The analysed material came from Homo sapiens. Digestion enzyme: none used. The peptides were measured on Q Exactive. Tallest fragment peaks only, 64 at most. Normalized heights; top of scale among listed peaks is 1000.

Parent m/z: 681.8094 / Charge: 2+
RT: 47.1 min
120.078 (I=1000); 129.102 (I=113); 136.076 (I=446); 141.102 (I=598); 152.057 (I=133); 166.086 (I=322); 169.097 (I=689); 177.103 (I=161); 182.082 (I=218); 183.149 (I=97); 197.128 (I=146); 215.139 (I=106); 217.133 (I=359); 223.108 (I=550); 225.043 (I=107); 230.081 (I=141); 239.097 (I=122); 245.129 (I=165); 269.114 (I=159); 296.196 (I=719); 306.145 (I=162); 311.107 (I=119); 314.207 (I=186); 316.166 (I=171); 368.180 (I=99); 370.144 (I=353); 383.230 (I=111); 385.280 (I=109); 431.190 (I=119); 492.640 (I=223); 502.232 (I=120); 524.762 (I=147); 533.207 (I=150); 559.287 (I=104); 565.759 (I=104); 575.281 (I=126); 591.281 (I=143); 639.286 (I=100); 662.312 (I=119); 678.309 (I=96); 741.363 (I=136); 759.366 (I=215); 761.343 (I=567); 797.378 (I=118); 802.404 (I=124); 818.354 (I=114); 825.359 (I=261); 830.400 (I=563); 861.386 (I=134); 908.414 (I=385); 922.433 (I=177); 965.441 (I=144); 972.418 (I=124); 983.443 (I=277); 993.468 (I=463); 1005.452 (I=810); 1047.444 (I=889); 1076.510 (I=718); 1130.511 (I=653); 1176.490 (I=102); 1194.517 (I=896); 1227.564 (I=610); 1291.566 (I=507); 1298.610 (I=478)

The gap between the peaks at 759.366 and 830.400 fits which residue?
The peaks are 71.034 apart, matching alanine (A) with residue mass 71.037.

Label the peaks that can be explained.
166.086 (y1), 223.108 (y2), 370.144 (y3), 533.207 (y4), 861.386 (y7), 431.190 (y7++), 1047.444 (y9), 1194.517 (y10), 1291.566 (y11), 169.097 (b2), 316.166 (b3), 502.232 (b5), 759.366 (b7), 830.400 (b8), 993.468 (b9), 306.145 (y3-CH4SO), 797.378 (y7-CH4SO), 972.418 (y8-H2O), 983.443 (y9-CH4SO), 1130.511 (y10-CH4SO), 1227.564 (y11-CH4SO), 741.363 (b7-H2O), 1076.510 (b10-CH4SO), 141.102 (a2), 217.133 (internal-PF-CO), 245.129 (internal-PF), 311.107 (internal-YM(+15.99)), 559.287 (internal-PFGEK), 136.076 (imm Y)

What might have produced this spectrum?
APFGEKEAYM(+15.99)GF
Confidence: almost certain

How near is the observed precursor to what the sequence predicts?
A theoretical m/z of 681.8054 puts the error at +5.9 ppm.

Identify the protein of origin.
RAS protein activator like-3 (RASAL3, Q86YV0), residues 652 to 663.

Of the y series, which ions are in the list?
y1, y2, y3, y4, y7, y9, y10 and y11.